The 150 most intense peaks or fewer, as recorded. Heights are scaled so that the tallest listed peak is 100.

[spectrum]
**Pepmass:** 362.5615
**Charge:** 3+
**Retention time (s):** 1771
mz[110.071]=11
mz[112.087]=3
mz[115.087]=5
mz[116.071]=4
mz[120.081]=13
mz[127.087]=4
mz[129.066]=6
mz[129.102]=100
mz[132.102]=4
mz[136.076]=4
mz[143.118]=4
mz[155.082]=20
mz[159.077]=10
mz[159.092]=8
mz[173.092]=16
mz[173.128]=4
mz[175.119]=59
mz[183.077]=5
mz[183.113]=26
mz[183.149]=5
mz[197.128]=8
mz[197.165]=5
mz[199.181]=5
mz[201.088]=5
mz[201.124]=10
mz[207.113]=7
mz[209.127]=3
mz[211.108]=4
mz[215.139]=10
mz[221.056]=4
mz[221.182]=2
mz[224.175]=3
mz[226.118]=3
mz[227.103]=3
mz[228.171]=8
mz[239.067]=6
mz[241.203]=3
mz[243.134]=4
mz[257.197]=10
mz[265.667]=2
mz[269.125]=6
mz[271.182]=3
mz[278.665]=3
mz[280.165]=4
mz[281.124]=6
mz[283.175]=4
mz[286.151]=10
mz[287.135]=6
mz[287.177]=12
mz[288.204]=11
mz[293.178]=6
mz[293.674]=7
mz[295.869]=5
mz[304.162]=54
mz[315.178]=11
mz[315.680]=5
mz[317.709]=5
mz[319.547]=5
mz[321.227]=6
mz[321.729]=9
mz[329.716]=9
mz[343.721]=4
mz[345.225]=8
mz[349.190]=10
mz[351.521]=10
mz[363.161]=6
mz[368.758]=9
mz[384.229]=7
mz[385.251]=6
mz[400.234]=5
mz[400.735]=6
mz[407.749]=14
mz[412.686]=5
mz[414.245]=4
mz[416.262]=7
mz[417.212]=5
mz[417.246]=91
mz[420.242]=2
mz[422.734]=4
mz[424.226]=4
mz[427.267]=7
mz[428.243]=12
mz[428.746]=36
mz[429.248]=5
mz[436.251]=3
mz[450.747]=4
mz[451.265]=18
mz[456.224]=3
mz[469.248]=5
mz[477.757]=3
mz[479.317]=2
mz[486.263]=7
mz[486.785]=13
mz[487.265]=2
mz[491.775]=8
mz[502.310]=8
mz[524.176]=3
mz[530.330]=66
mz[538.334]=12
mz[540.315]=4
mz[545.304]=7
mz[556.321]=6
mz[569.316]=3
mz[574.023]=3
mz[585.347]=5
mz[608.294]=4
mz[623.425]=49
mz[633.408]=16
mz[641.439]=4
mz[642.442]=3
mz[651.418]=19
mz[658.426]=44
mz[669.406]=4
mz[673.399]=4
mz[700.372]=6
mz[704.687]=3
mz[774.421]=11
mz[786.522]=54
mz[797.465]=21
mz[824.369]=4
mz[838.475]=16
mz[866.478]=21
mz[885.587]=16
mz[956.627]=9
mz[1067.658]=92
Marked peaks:
immonium R-NH3: 112.087
a2: 173.092
y1: 175.119
b2-H2O: 183.077
b2: 201.088
y3++: 209.127
y4++: 265.667
y2-H2O: 286.151
y2-NH3: 287.135
y7+++: 295.869
y2: 304.162
y8+++: 319.547
y5++: 329.716
y6-NH3++: 385.251
y3: 417.246
y4: 530.330
b5-H2O: 538.334
b6-H2O: 651.418
y5: 658.426
y6: 786.522
y7: 885.587
y8: 956.627
Peptide candidates:
- EAVKKLIER (0.99)
Monoisotopic mass: 1084.6604 Da; Error: +2.0 ppm; Explained intensity: 34%; Cleavages seen: 8 of 8; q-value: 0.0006; From protein: Unconventional myosin-Id (MYO1D, O94832); Protein's organism: Homo sapiens; Order not fixed by the main ion series: none

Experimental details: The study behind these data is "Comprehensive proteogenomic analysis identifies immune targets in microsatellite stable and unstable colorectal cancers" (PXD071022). The sample was prepared from Homo sapiens. Recorded for this sample: material: primary tumor tissue (colon); clinical group: colorectal adenocarcinoma; extract: HLA class I peptides (W6/32 immunoprecipitation). No protease was used to prepare these peptides. Instrument of acquisition: Orbitrap Ascend.